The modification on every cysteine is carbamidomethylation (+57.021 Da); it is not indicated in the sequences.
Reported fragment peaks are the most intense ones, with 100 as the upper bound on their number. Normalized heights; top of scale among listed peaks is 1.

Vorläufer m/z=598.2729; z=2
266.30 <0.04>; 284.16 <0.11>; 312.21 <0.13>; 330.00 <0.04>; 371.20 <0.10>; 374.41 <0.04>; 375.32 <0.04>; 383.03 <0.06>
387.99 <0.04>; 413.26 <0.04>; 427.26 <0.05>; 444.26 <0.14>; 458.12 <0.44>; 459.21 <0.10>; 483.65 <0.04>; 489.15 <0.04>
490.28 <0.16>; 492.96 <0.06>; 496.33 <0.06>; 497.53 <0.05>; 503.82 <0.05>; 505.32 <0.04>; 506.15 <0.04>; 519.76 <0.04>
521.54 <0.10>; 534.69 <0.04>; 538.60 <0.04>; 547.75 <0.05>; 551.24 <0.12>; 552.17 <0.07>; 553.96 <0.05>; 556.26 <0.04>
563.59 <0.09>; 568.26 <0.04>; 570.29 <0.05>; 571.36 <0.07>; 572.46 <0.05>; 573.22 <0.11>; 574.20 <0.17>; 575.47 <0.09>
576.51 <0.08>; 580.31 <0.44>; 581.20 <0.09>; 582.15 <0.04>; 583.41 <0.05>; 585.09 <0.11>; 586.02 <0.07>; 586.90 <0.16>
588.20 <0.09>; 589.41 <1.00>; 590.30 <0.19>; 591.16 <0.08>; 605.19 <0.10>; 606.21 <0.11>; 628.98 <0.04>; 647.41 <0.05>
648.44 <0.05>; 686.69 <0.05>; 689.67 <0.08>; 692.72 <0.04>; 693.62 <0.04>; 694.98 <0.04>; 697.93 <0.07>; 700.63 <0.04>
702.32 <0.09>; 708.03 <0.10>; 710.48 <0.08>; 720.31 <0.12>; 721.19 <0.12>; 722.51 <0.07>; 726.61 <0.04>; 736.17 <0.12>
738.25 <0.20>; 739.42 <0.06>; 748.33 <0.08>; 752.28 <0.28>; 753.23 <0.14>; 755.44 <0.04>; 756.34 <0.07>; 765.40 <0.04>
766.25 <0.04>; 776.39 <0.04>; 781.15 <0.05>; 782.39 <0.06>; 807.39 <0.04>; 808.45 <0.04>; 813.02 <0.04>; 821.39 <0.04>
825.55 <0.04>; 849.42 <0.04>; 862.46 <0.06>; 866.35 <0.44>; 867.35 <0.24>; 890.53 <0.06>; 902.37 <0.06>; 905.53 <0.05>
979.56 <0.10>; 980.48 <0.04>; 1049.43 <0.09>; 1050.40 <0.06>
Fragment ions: y2 = 284.16, y3 = 371.20, y4 = 458.12, y5 = 605.19, y6 = 752.28, y7 = 866.35, y8 = 979.56, y8^2 = 490.28, b3 = 330.00, b4 = 444.26, b6 = 738.25, b9 = 1049.43, y5-NH3 = 588.20, b3-H2O = 312.21, b4-NH3 = 427.26, b5-H2O = 573.22, b5-NH3 = 574.20, b6-H2O = 720.31, b6-NH3 = 721.19, b7-H2O = 807.39, p-H2O^2 = 589.41, y4+i = 459.21, b6+i = 739.42, y6+i = 753.23, y7+i = 867.35, y8+i = 980.48, b9+i = 1050.40
Top hit: DTINFFSSHQ - 0.99
Modifications: none | Chemical formula: C53H74N14O18 | Monoisotopic mass: 1194.5306 Da | Bond coverage: 8 of 9 | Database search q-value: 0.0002 | From protein: cysteine desulfurase (KP509_34G038700, A0A8T2QKZ5) | Position in protein: 459-468 | Observed mass: 1194.531 Da | Order not fixed by the main ion series: D1-T2

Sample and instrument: Organism(s): Ceratopteris richardii. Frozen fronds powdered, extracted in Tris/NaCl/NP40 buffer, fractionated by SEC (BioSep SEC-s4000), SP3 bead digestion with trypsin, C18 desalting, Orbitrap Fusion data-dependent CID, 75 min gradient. Proteolysis was carried out with trypsin. Data were collected on Orbitrap Fusion. Fragment m/z values are accurate only to about 0.5.